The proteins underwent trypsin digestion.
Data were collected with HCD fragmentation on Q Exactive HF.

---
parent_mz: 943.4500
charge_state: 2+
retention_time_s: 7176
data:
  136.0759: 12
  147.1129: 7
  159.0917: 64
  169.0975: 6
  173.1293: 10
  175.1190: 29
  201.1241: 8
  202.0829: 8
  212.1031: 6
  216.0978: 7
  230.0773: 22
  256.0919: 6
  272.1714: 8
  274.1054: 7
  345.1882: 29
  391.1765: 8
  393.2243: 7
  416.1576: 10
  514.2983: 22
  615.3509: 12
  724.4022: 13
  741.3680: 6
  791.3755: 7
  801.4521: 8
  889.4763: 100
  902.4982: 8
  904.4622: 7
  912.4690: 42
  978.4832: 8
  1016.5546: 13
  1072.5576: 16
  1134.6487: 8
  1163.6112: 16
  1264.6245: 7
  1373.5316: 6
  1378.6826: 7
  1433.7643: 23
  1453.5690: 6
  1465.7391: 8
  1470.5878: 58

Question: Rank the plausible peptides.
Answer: GDTFSNTFNTSVTPLER
Assignment confidence: very strong, 99%

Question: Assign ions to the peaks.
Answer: 175.1190 = y1, 514.2983 = y4, 1163.6112 = y10, 1016.5546 = y9, 615.3509 = y5, 1465.7391 = y13, 801.4521 = y7, 902.4982 = y8, 274.1054 = b3, 256.0919 = b3-H2O

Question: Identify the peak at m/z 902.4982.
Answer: Peak at m/z 902.4982, assigned y8: the last 8 residues (TSVTPLER), charge 1+.

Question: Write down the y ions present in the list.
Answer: y1, y4, y5, y7, y8, y9, y10 and y13.

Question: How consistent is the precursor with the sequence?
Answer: Theoretical m/z 943.4500; mass error 0.0 ppm.